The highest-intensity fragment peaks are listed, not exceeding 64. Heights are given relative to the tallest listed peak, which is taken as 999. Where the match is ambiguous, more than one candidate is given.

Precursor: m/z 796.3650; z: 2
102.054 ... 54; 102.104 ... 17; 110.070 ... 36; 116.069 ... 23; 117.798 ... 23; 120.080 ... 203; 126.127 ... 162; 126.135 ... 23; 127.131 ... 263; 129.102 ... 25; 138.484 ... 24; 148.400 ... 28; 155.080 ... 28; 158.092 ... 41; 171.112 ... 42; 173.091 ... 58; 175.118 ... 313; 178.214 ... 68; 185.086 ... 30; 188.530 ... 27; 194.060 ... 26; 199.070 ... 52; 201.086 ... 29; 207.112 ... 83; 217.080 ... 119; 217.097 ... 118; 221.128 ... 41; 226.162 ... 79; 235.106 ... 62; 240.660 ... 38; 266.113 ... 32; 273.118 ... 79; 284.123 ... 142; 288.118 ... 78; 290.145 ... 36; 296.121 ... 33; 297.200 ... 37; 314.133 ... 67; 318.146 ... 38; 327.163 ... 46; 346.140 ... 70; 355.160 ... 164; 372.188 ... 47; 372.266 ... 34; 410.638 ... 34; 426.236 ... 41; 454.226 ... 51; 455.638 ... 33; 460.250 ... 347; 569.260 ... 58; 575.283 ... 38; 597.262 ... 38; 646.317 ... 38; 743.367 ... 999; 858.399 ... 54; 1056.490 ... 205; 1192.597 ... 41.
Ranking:
1. FSEATPTDPADAVDR: 0.99
PTMs: none; Molecular formula: C67H102N18O27; Precursor mass error: -0.5 ppm; Explained intensity: 74%; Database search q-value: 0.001; Protein match: DUF885 domain-containing protein (KCV87_29570, A0AA45R363); Location: 62-76; Organism: Actinosynnema pretiosum; Neutral mass: 1590.715 Da; Stretches of unproven order: F1-S2, E3-T5, P6-T7, A12-V13
Explained peaks: y1 = 175.118; y2 = 290.145; y4 = 460.250; y5 = 575.283; y6 = 646.317; y7 = 743.367; y7++ = 372.188; y8 = 858.399; y10 = 1056.490; b2 = 235.106; y1-NH3 = 158.092; y2-NH3 = 273.118; b2-H2O = 217.097; b3-H2O = 346.140; a2 = 207.112; int(AT-H2O) = 155.080; int(AV) = 171.112; int(AT) = 173.091; int(SE-H2O) = 199.070; int(EA) = 201.086; int(SE) = 217.080; int(DPA) = 284.123; int(SEA) = 288.118; int(PTD-H2O) = 296.121; int(PTD) = 314.133; int(PADA) = 355.160; int(PADAV) = 454.226; int(PADAVD) = 569.260; immonium E = 102.054; immonium F = 120.080

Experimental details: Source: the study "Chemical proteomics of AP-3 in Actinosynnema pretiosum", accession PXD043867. The sample is from Actinosynnema pretiosum. Mycelial lysate incubated with probe, UV 365 nm crosslinking, click to biotin-azide, streptavidin enrichment, on-bead trypsin digestion, TMT 126 (dead-YNE) / 127 (QG-YNE) labelling; nanoLC PepMap C18, Orbitrap Fusion Lumos. Recorded for this sample: strain: ATCC 31280; material: mycelium cell lysate; genotype: wild type; extract: photoaffinity probe pull-down, streptavidin enrichment; tmt mix: dead-YNE control probe (126) and QG-YNE AP-3 probe (127). Proteins were cut into peptides with trypsin. Tandem mass spectra were obtained on Orbitrap Fusion Lumos by means of HCD fragmentation.